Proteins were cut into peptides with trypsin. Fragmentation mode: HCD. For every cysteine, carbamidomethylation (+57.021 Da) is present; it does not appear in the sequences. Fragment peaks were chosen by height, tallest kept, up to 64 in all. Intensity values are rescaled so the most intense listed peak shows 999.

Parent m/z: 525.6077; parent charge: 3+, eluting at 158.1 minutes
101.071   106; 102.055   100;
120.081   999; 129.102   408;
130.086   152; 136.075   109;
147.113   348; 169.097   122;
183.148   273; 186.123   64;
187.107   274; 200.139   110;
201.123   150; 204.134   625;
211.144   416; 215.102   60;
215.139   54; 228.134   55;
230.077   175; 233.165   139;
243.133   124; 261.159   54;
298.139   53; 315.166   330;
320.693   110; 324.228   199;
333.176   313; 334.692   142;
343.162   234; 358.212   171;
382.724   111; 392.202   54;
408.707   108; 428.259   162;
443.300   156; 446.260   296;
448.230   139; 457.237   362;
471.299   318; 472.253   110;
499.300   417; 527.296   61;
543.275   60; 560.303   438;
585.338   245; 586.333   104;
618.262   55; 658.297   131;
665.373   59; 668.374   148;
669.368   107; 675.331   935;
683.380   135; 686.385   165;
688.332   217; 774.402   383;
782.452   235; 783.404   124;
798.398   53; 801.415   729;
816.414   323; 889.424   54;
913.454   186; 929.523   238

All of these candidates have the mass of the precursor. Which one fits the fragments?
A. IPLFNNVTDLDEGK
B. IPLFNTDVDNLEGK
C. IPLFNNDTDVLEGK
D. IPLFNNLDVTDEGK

Best fit: B
How many b and y ions match? 7 for A, 14 for B, 8 for C and 7 for D.

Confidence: highly likely, 95%
Assigned peaks:
102.055  imm. E
120.081  imm. F
129.102  y1-18
130.086  y1-17
147.113  y1
183.148  a2
186.123  y2-18
187.107  y2-17
200.139  internal-NL-28
204.134  y2
211.144  b2
215.102  internal-DV
215.139  internal-LE-28
228.134  internal-NL
230.077  internal-DN
233.165  internal-LF-28
243.133  internal-LE
261.159  internal-LF
315.166  y3-18
324.228  b3
333.176  y3
343.162  internal-DNL
358.212  internal-PLF
443.300  a4
446.260  y4
471.299  b4
472.253  internal-PLFN
543.275  y5-17
560.303  y5
585.338  b5
658.297  y6-17
668.374  b6-18
675.331  y6
686.385  b6
688.332  internal-PLFNTD
774.402  y7
783.404  b7-18
801.415  b7
889.424  y8